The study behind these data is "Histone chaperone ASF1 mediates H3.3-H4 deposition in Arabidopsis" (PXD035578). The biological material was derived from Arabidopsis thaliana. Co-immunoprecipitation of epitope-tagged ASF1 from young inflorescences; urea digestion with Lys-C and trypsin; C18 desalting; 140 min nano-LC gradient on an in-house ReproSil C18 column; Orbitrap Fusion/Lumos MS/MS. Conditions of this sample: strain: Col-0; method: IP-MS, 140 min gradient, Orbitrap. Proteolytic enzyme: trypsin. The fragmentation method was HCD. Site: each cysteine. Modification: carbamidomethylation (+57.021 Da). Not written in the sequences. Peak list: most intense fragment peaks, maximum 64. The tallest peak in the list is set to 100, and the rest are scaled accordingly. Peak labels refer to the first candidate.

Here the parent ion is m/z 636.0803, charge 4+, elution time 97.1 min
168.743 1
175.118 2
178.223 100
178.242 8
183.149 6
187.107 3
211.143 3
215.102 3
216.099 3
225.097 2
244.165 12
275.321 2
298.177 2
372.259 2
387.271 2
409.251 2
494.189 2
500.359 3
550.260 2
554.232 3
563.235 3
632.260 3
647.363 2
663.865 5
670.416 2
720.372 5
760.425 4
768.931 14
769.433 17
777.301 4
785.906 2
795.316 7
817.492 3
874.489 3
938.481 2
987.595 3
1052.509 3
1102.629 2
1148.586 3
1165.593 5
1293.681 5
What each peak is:
y2 +PK 244.165
y3 +K 372.259
y6 +ANL 670.416
y7 +F 817.492
y7^2 409.251
y9 +GI 987.595
y10 +D 1102.629
y12^2 +SH 663.865
y14^2 +PL 768.931
b2 +VD 215.102
b6 632.260
b7 +Y 795.316
y14-NH3^2 760.425
b7-H2O 777.301
a2 187.107
internal PLS 298.177
internal QSDY 494.189
internal PLSHD 550.260
y14^2 M+1 769.433
Candidate: VDSQSDYPIPLSHDGIFANLKPK
Confidence in the match: high
Mods: none | Error: +0.4 ppm | Backbone bonds with an ion: 11 of 22 | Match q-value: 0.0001 | Observed mass: 2540.292 Da